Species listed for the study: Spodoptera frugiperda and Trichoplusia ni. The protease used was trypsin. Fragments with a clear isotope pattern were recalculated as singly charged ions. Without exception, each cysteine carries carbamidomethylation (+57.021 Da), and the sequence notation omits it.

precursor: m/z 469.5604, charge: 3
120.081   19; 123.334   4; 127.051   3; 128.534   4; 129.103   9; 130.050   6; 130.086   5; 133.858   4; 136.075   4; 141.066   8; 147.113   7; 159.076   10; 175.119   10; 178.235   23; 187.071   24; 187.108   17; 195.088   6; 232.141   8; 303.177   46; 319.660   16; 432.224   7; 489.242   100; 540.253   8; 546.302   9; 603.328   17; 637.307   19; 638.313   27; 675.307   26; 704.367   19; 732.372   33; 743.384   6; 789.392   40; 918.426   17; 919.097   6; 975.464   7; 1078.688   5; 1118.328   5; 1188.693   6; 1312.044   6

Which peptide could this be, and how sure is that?
FRLEGEGEGEAGR, probability 99%

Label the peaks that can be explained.
m/z 175.12: y1
m/z 232.14: y2
m/z 303.18: y3
m/z 432.22: y4
m/z 489.24: y5
m/z 675.31: y7
m/z 546.30: b4
m/z 603.33: b5
m/z 732.37: b6
m/z 789.39: b7
m/z 918.43: b8
m/z 975.46: b9
m/z 159.08: int EG-CO
m/z 187.07: int EG
m/z 120.08: immonium F

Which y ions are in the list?
y1, y2, y3, y4, y5 and y7.

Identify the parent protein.
protein-tyrosine-phosphatase (LOC113508568, A0A7E5X2Q1, Trichoplusia ni), residues 863 to 875.

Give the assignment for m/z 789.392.
The signal at m/z 789.392 is annotated b7: the first 7 residues (FRLEGEG), charge 1+.